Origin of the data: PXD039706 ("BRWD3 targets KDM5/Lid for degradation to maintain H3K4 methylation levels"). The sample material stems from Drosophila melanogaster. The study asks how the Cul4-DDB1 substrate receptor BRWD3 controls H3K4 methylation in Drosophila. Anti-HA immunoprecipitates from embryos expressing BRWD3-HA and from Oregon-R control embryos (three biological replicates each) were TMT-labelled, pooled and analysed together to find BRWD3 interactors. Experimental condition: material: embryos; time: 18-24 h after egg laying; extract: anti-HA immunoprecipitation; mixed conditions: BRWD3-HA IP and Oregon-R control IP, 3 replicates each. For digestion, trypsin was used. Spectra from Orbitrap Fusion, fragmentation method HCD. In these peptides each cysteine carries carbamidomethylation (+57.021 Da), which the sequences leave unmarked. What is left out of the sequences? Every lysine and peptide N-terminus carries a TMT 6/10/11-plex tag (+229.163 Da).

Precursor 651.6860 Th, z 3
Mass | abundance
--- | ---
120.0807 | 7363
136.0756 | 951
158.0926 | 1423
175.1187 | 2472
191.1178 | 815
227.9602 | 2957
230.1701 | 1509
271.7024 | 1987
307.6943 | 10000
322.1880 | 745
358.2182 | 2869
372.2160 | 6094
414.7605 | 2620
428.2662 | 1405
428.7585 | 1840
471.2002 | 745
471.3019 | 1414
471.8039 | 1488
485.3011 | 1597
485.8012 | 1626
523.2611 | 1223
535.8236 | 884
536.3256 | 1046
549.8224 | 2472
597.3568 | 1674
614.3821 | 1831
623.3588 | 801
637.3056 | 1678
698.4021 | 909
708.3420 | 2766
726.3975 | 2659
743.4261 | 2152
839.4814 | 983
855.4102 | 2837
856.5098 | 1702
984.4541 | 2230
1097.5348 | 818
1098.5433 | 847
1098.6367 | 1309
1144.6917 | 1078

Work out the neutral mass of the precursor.
1952.036 Da, calculated as (m/z − 1.00728) × 3.

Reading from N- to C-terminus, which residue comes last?
Residue: arginine (R).

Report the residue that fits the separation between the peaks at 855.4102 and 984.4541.
Gap: 129.0439 | Match: glutamate (E) | Residue mass: 129.0426

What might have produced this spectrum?
RLDEILEFANSNFR (0.99)

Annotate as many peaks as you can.
m/z 307.6943: b3++
m/z 120.0807: Imm-F
m/z 372.2160: b4++
m/z 855.4102: y7+
m/z 708.3420: y6+
m/z 726.3975: b4-NH3+
m/z 175.1187: y1+
m/z 549.8224: b7++
m/z 984.4541: y8+
m/z 743.4261: b4+
m/z 428.7585: b5++
m/z 614.3821: b3+
m/z 856.5098: b5+
m/z 637.3056: y5+
m/z 597.3568: b3-NH3+
m/z 485.8012: b6++ 13C
m/z 485.3011: b6++
m/z 230.1701: tag ion
m/z 158.0926: y1-NH3+
m/z 1098.6367: b7+
m/z 523.2611: y4+
m/z 839.4814: b5-NH3+
m/z 1098.5433: y9+ 13C
m/z 1097.5348: y9+
m/z 623.3588: b8++
m/z 322.1880: y2+

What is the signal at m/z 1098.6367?
The signal at m/z 1098.6367 corresponds to b7+, namely the first 7 residues (RLDEILE), charge 1+.

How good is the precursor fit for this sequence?
+2.2 ppm, based on a calculated m/z of 651.6846.